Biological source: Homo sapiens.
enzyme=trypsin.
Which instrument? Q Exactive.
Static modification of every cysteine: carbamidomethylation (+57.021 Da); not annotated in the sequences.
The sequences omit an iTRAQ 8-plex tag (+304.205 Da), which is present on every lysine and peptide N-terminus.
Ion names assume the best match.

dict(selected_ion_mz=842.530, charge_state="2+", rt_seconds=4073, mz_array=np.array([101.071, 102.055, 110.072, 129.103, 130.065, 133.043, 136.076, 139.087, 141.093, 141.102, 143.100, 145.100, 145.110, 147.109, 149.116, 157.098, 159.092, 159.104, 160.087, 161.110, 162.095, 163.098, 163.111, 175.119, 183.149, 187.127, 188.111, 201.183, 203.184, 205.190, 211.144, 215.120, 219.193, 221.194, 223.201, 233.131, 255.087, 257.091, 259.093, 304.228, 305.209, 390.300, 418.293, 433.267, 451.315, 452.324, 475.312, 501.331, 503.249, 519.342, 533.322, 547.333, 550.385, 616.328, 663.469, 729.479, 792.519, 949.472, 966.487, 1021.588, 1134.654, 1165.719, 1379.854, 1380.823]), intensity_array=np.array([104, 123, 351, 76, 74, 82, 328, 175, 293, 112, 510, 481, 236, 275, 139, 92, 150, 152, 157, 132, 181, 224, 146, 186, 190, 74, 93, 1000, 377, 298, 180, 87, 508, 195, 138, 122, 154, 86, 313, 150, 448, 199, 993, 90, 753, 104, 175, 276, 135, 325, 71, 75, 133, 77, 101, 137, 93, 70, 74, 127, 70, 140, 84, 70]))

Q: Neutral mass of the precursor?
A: Subtract 1.00728 from the m/z and multiply the result by 2: 1683.045 Da.

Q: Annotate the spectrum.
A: 451.315 y1 +K | 550.385 y2 +V | 663.469 y3 +L | 792.519 y4 +E | 1165.719 y7 +PLY | 418.293 b1 +L | 519.342 b2 +T | 729.479 b4 +PL | 1021.588 b6 +YE | 1134.654 b7 +L | 501.331 b2-H2O | 390.300 a1 | 503.249 internal PLYE | 616.328 internal PLYEL | 102.055 E immonium | 136.076 Y immonium

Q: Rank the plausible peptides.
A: LTPLYELVK
Confidence: 99%
Lower-ranked matches: nothing close

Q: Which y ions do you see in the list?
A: y1, y2, y3, y4 and y7.

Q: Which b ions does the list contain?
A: b1, b2, b4, b6 and b7.